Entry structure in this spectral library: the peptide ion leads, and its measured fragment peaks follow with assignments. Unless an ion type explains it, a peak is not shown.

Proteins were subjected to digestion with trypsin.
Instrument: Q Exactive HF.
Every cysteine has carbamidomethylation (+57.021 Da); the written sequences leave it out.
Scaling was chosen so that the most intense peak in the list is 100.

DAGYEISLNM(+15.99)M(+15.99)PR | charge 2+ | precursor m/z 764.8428
136.076 [100.0] imm Y, 158.093 [18.4] y1-NH3
175.120 [31.8] y1, 187.072 [32.5] b2
244.092 [85.8] b3, 407.157 [23.5] b4
680.289 [19.4] y5, 816.406 [59.6] y7-CH4SO
880.407 [48.1] y7, 929.489 [27.3] y8-CH4SO
993.496 [21.8] y8, 1058.531 [25.9] y9-CH4SO
Est. probability: 99%

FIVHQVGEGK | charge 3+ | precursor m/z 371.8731
120.081 [50.0] imm F, 129.102 [26.6] y1-H2O
130.086 [22.3] y1-NH3, 147.113 [100.0] y1
204.134 [7.6] y2, 233.165 [4.7] a2
237.135 [4.7] int. VH, 266.125 [3.3] int. HQ
377.696 [16.5] y7 2+, 390.198 [2.3] y4
427.232 [2.8] y8 2+, 489.266 [4.0] y5
617.331 [4.4] y6, 754.385 [3.9] y7
Est. probability: 99%